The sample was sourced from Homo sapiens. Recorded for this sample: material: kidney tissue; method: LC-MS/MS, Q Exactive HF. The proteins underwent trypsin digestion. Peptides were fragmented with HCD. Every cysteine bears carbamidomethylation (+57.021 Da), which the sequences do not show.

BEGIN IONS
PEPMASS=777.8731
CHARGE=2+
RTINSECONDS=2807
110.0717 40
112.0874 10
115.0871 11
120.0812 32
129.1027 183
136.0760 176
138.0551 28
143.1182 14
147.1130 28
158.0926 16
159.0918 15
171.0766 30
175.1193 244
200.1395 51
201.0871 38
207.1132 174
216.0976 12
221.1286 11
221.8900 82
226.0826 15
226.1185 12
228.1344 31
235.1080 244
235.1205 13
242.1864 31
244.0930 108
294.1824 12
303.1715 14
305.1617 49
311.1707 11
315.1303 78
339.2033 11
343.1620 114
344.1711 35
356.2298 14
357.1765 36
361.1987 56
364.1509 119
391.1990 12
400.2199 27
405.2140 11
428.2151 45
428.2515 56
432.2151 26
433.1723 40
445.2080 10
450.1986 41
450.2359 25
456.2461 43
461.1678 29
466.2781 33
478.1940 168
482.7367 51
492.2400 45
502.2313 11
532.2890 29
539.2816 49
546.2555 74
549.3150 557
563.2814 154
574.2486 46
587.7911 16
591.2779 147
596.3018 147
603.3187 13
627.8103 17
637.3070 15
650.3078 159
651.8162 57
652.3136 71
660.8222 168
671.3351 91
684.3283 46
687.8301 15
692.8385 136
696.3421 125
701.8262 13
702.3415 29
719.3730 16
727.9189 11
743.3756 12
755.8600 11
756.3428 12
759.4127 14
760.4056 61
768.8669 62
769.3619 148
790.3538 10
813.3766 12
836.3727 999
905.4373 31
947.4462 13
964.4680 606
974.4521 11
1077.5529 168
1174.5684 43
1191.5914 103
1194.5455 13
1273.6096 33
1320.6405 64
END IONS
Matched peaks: 836.3727 (y7), 964.4680 (y8), 235.1080 (b2), 175.1193 (y1), 136.0760 (immonium Y), 207.1132 (a2), 660.8222 (y11 2+), 1077.5529 (y9), 478.1940 (b4), 650.3078 (y5), 563.2814 (y4), 769.3619 (precursor-NH3 2+), 596.3018 (y10 2+), 591.2779 (b5), 696.3421 (y12 2+), 364.1509 (b3), 244.0930 (internal-EN), 1191.5914 (y10), 315.1303 (internal-AEN), 546.2555 (y4-NH3), 652.3136 (y11-NH3 2+), 1320.6405 (y11), 768.8669 (precursor-H2O 2+), 651.8162 (y11-H2O 2+), 361.1987 (y2), 428.2515 (internal-LKGE), 482.7367 (y8 2+), 200.1395 (internal-NL-CO), 539.2816 (y9 2+), 574.2486 (b5-NH3), 492.2400 (y3), 428.2151 (internal-AENL), 1174.5684 (y10-NH3), 450.1986 (a4), 201.0871 (internal-AE), 357.1765 (internal-ENL), 344.1711 (y2-NH3), 228.1344 (internal-NL), 905.4373 (b8), 242.1864 (internal-LK), 702.3415 (b6-NH3), 461.1678 (b4-NH3), 719.3730 (b6), 587.7911 (y10-NH3 2+), 158.0926 (y1-NH3), 687.8301 (y12-NH3 2+), 159.0918 (immonium W), 226.0826 (internal-EN-H2O), 356.2298 (internal-NLK), 1194.5455 (b11), 947.4462 (y8-NH3), 216.0976 (internal-EN-CO), 974.4521 (b9-H2O), 112.0874 (immonium R-NH3)
Best hit: YAENLKGESAMWR - very high
Molecular formula: C68H103N19O21S
Precursor error: +1.3 ppm
Backbone bonds with an ion: 11 of 12
Measured neutral mass: 1553.732 Da